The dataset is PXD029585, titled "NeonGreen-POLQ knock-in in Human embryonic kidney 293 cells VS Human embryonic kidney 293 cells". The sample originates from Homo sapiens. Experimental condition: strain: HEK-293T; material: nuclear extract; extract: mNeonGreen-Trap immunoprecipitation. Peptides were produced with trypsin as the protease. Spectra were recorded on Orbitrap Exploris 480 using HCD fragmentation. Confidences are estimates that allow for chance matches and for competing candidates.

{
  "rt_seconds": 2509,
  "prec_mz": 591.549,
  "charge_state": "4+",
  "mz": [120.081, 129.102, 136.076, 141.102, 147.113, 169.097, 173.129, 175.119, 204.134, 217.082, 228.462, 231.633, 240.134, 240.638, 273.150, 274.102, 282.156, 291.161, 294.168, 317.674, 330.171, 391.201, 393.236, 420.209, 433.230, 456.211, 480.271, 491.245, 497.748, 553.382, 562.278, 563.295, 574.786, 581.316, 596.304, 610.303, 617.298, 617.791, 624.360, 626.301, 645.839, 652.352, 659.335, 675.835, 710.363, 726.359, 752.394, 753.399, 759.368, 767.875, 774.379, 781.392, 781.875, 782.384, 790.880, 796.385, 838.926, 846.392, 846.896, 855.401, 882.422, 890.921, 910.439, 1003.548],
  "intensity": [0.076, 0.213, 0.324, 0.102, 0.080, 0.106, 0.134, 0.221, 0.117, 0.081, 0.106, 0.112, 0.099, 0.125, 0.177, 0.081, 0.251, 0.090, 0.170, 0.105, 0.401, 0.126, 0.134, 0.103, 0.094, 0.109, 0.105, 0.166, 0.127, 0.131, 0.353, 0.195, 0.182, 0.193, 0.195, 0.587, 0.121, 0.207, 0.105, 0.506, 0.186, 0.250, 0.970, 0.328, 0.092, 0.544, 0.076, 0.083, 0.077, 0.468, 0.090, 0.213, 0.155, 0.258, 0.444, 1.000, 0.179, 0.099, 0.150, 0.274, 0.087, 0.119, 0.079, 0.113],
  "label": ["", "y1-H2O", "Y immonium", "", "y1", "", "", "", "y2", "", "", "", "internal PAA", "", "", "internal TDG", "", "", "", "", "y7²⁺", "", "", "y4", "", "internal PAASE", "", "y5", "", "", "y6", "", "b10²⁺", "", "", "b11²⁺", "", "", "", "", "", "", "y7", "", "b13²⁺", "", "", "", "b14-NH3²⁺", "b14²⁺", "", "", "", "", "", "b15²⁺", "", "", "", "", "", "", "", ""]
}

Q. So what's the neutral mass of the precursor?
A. That works out to 2362.167 Da: (m/z − 1.00728) × 4.

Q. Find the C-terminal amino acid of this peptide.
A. Lysine, K.

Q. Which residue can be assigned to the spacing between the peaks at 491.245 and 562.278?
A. Spacing 71.033 -> alanine (A), residue mass 71.037.

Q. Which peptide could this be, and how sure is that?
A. RAQRPTATYCAVTDGIPAASEGK (confidence 0.99)